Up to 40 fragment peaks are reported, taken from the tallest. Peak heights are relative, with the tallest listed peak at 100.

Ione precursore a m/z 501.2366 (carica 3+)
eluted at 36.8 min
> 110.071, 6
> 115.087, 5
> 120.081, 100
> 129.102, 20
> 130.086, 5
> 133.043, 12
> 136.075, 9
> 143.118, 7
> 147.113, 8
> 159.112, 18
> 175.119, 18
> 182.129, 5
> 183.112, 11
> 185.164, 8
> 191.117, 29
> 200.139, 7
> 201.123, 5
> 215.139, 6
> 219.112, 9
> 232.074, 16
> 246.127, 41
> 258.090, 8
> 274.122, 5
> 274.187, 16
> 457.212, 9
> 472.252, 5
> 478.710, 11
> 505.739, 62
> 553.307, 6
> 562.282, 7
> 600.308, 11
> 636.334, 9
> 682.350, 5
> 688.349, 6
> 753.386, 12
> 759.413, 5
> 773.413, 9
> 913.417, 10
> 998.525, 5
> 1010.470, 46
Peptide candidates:
1) FAC[Carbamidomethyl]IPC[Carbamidomethyl]AEKYSR, probability 0.99
Elemental formula: C65H100N18O19S2; Error: +1.7 ppm; Backbone bonds with an ion: 8 of 11; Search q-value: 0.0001; Observed mass: 1500.688 Da; Stretches of unproven order: F1-A2, K9-S11
Assigned peaks: 175.119 (y1), 553.307 (y4), 682.350 (y5), 753.386 (y6), 913.417 (y7), 457.212 (y7++), 1010.470 (y8), 505.739 (y8++), 562.282 (y9++), 219.112 (b2), 191.117 (a2), 232.074 (int(AC[Carbamidomethyl])), 246.127 (int(C[Carbamidomethyl]I-CO)), 258.090 (int(PC[Carbamidomethyl])), 274.122 (int(C[Carbamidomethyl]I)), 120.081 (imm(F)), 133.043 (imm(C(cam))), 136.075 (imm(Y))

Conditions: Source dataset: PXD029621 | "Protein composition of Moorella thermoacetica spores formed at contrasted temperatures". The analysed material came from Moorella thermoacetica ATCC 39073. The sample: strain: ATCC 39073; material: spores; treatment: sporulation at 55 °C; medium: meat liver agar; extract: total spore protein extract. Digestion was done with trypsin. Spectra were recorded on Exactive Plus using HCD fragmentation.